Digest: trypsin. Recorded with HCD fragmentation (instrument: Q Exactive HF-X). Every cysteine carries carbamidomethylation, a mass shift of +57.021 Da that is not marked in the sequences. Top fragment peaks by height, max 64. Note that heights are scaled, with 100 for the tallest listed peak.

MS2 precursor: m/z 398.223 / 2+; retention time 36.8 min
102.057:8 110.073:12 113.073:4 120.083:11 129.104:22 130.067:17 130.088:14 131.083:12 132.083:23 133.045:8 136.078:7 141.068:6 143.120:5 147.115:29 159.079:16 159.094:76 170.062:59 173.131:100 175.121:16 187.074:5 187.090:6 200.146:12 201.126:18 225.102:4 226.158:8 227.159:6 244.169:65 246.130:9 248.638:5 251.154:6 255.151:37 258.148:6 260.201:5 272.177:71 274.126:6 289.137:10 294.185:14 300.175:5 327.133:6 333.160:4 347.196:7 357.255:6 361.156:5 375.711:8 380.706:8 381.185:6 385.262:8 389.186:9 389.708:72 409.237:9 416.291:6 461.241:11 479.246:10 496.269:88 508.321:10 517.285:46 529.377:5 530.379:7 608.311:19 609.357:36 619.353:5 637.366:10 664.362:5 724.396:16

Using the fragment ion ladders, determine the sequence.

Precursor m/z 398.223 at 2+ works out to 794.431 Da neutral mass.

Beginning at water plus a proton (19.018), read the y ions from the C-terminus:
y1 147.115: +128.097 = K
y2 294.185: +147.070 = F
y4 508.321: +214.136 = a gap that could be L/I + T
y5 637.366: +129.045 = E
y6 724.396: +87.030 = S
MH+ exceeds the last y ion by 71.04, corresponding to A

Together the steps give ASE[gap 214.136]FK, with each open stretch written as its mass.

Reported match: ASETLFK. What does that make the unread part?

TL weighs 214.132, for the gap of 214.136.
Peptide mass: 794.417 Da (calculated).

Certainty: 0.99
Peaks accounted for: y1 +K = 147.115; y2 +F = 294.185; y4 +TL = 508.321; y5 +E = 637.366; y6 +S = 724.396; b2 +AS = 159.079; y1-18 = 129.104; y1-17 = 130.088; y5-18 = 619.353; b2-18 = 141.068; a2 = 131.083; precursor-17^2 = 389.708; imm(E) = 102.057; imm(F) = 120.083